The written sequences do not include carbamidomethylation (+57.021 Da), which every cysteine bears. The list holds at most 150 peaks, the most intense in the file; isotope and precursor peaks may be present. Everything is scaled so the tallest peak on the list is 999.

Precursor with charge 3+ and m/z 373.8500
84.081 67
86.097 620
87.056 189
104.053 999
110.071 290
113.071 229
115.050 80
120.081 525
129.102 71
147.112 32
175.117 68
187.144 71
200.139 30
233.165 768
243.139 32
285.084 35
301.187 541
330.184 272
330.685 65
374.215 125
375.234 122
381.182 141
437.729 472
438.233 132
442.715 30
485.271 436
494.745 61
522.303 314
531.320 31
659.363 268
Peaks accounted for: a2 at 87.056 | M immonium at 104.053 | H immonium at 110.071 | b2 at 115.050 | F immonium at 120.081 | y1 at 175.117 | y5^2+ at 330.184 | y5^2+ iso1 at 330.685 | y7^2+ at 437.729 | y7^2+ iso1 at 438.233 | y4 at 522.303 | y5 at 659.363
Assignment: GGMSQHFVTR [very strong]
Modified residues: none; Monoisotopic mass: 1118.5291 Da; Precursor error: -0.8 ppm; Intensity explained: 52%; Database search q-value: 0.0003; Taxon: Pseudomonas putida; Residues whose order the peaks leave open: S4-Q5, F7-T9

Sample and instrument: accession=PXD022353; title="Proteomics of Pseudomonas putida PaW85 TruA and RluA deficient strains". The sample material stems from Pseudomonas putida KT2440. Enzymatic digestion was performed using trypsin. Data were collected on LTQ Orbitrap XL.